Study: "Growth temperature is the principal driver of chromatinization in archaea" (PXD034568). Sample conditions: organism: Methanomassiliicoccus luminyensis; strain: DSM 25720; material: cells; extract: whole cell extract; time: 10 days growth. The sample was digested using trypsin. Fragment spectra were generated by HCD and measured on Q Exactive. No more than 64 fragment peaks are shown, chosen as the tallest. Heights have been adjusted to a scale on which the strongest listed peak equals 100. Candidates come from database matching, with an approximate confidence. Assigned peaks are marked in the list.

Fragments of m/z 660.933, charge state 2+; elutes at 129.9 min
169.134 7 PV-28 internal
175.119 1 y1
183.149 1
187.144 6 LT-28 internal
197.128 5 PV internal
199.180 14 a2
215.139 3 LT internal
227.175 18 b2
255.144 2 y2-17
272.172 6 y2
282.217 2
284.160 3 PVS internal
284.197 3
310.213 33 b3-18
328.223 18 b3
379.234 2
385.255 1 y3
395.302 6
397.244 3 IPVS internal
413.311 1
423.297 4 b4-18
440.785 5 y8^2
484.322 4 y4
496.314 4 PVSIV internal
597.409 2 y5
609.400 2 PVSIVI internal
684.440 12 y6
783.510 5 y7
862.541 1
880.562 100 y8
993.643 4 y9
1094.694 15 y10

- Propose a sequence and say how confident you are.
  ILTIPVSIVIPR
Conf.: 0.99